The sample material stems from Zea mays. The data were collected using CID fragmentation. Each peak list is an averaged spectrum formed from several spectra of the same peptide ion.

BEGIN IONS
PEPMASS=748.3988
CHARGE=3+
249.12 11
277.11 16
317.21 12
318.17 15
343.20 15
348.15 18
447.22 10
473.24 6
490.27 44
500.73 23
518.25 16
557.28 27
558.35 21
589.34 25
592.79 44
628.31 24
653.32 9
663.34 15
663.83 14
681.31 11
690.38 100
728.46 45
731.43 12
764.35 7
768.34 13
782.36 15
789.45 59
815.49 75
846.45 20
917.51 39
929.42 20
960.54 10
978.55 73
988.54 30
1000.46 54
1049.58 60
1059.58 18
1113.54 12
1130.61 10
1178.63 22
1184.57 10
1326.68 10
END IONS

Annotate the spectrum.
690.38 y6 | 789.45 y7 | 1000.46 b11 | 490.27 y4 | 917.51 y8 | 988.54 y9 | 589.34 y5 | 929.42 b10 | 1059.58 y10 | 782.36 b9 | 343.20 y3 | 1113.54 b12 | 1184.57 b13 | 1130.61 y11 | 764.35 b9-18

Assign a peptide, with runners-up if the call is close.
LPSPGADGSFALAAAQVTVFPAR - 99%